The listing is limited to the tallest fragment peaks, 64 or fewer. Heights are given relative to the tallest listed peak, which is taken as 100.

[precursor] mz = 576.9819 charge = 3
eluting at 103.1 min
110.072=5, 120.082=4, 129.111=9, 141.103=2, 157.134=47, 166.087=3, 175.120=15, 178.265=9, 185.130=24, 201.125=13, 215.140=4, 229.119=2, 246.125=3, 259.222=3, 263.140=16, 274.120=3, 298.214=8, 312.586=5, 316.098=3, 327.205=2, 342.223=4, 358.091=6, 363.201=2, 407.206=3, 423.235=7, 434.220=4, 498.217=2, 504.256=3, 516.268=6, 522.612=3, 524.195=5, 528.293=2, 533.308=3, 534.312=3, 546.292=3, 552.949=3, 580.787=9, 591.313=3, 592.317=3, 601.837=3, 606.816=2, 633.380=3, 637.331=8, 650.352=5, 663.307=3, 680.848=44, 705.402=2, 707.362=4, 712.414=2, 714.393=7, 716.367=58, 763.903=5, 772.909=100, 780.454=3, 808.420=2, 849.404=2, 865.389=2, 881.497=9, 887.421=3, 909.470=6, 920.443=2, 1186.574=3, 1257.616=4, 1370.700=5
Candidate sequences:
- AILASLEADRNTALDR - 0.99
Monoisotopic mass: 1727.9166 Da
Error: +4.2 ppm
Cleavages seen: 8 of 15
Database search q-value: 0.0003
From protein: Hypothetical conserved protein (RHE_PE00362, Q2K101)
Residues: 81-96
Organism: Rhizobium etli
Observed mass: 1727.924 Da
Residues whose order the peaks leave open: A1-I2, A8-D9, R10-D15
Peak identities: 175.120 (y1+), 423.235 (y7++), 516.268 (y9++), 580.787 (y10++), 637.331 (y11++), 680.848 (y12++), 716.367 (y13++), 772.909 (y14++), 185.130 (b2+), 298.214 (b3+), 707.362 (y13-H2O++), 763.903 (y14-H2O++), 157.134 (a2+), 201.125 (int. SL), 229.119 (int. LD)

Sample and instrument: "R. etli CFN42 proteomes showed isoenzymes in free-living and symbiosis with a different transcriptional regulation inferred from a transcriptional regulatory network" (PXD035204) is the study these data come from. Sample source (organism): Rhizobium etli CFN 42. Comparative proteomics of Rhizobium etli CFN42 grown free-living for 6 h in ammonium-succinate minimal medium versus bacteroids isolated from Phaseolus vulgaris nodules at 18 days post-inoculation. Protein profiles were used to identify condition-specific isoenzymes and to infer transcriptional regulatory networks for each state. The sample: strain: CFN42; material: bacteroids from root nodules; setting: symbiosis with Phaseolus vulgaris; time: 18 days post-inoculation. The proteins were cleaved with trypsin. Which instrument and fragmentation? LTQ and HCD.